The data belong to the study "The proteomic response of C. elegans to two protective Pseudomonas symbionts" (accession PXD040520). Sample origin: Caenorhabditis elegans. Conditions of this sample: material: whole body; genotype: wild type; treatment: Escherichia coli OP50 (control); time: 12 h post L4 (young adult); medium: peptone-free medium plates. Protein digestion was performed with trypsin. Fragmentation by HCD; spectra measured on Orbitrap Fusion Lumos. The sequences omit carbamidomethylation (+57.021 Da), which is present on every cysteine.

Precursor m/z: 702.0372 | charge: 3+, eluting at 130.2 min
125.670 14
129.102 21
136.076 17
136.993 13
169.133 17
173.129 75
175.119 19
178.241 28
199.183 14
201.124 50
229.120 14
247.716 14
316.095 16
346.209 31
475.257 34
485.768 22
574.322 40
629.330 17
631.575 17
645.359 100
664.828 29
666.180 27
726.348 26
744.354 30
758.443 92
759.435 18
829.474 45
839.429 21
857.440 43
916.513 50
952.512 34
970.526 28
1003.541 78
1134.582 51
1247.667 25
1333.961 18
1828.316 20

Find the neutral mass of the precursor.
First m/z − 1.00728, then × 3: 2103.090 Da.

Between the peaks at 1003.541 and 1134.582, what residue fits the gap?
Taking the difference yields 131.041, in agreement with methionine (M), residue mass 131.040.

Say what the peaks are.
346.209 → y3
475.257 → y4
574.322 → y5
645.359 → y6
758.443 → y7
829.474 → y8
916.513 → y9
1003.541 → y10
1134.582 → y11
1247.667 → y12
201.124 → b2
744.354 → b9
857.440 → b10
970.526 → b11
129.102 → y1-H2O
726.348 → b9-H2O
839.429 → b10-H2O
173.129 → a2
229.120 → int(VE)

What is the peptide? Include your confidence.
TVAGAGASEILMSSAIAVEAQK
Reliability: 99%

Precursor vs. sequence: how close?
The calculated m/z equals 702.0367; accordingly, the error equals +0.8 ppm.